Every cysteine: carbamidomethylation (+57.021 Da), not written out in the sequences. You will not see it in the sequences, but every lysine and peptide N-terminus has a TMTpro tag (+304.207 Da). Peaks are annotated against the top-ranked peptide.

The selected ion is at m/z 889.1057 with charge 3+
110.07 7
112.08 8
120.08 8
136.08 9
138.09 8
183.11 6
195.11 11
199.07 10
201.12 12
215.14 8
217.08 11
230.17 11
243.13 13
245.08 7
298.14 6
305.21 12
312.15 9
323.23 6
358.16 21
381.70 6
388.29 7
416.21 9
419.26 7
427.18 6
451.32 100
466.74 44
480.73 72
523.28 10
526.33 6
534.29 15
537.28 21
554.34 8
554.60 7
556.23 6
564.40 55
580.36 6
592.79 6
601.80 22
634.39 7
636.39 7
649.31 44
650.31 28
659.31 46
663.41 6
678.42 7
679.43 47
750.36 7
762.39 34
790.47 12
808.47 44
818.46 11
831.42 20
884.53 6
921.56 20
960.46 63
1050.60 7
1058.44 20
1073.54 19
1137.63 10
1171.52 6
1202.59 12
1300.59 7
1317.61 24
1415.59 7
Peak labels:
183.11,internal LS-H2O
199.07,internal SE-H2O
201.12,internal LS
215.14,internal EL-CO
217.08,internal SE
243.13,internal EL
245.08,internal ED
305.21,tag ion
358.16,internal LED
419.26,b1
451.32,y1
534.29,b2
564.40,y2
649.31,b3
679.43,y3
762.39,b4
790.47,y4-H2O
808.47,y4
831.42,b5-H3PO4
921.56,y5
960.46,b6-H3PO4
1050.60,y6
1058.44,b6
1073.54,b7-H3PO4
1137.63,y7
1171.52,b7
1202.59,b8-H3PO4
1317.61,b9-H3PO4
1415.59,b9
Peptide candidates:
#1 NDDIS(+79.97)ELEDLSELEDLK (very strong, 99%)
Chemical formula: C98[13C]14H184N21[15N]4O46P; Mass error: +1.4 ppm; Backbone bonds with an ion: 14 of 16; Observed mass: 2664.295 Da

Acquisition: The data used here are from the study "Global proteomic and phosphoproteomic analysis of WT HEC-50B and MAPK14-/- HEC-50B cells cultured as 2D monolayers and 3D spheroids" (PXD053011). Species sampled: Homo sapiens. The study asks how 3D spheroid culture, which mimics malignant peritoneal effusion, changes the proteome and phosphoproteome of high grade endometrial carcinoma cells, and whether the kinase MAPK14 (p38a) is needed for these changes. Wild type and MAPK14 knockout HEC-50B cells were grown as 2D monolayers or 3D spheroids for 12 days in biological triplicate, then TMTpro 16plex labelled and pooled. These runs are the phosphopeptide-enriched fractions of the pooled plex. Conditions of this sample: strain: HEC-50B; material: cells; time: 12 days culture; extract: phosphopeptides (Fe-NTA enrichment); mixed conditions: wild type and MAPK14 knockout, 2D monolayer and 3D spheroid; fraction: 3. For digestion, trypsin was used. Spectra were acquired by HCD fragmentation; the instrument was Orbitrap Exploris 480.